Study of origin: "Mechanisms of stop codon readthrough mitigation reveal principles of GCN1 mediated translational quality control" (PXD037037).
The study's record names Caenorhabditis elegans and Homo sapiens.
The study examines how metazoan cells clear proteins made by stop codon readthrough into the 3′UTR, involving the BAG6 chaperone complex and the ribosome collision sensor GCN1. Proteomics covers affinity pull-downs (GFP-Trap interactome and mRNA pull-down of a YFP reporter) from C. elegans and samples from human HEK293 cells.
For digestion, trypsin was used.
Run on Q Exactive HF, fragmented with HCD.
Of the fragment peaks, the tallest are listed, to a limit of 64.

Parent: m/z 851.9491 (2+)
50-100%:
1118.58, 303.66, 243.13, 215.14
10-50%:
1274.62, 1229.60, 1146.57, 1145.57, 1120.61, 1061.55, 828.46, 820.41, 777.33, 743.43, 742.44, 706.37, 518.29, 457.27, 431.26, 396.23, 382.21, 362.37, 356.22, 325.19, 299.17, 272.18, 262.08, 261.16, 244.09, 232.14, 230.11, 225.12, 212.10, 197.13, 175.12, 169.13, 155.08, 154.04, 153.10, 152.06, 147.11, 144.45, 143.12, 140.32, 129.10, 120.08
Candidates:
1) EILTQGQINSTSGLNK: 0.99
PTMs: none | Monoisotopic mass: 1701.8897 Da | Mass error: -3.6 ppm | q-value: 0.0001 | Source protein: Lysine-specific demethylase 9 (RSBN1, Q5VWQ0) | Protein positions: 291-306 | Order taken from the database: E1-I2, Q7-I8, S10-T11, G13-L14
Fragment ions:
- 147.11: y1
- 261.16: y2
- 431.26: y4
- 518.29: y5
- 706.37: y7
- 820.41: y8
- 1061.55: y10
- 1118.58: y11
- 243.13: b2
- 356.22: b3
- 457.27: b4
- 129.10: y1-H2O
- 1229.60: y12-NH3
- 225.12: b2-H2O
- 215.14: a2
- 212.10: TQ-H2O internal
- 230.11: TQ internal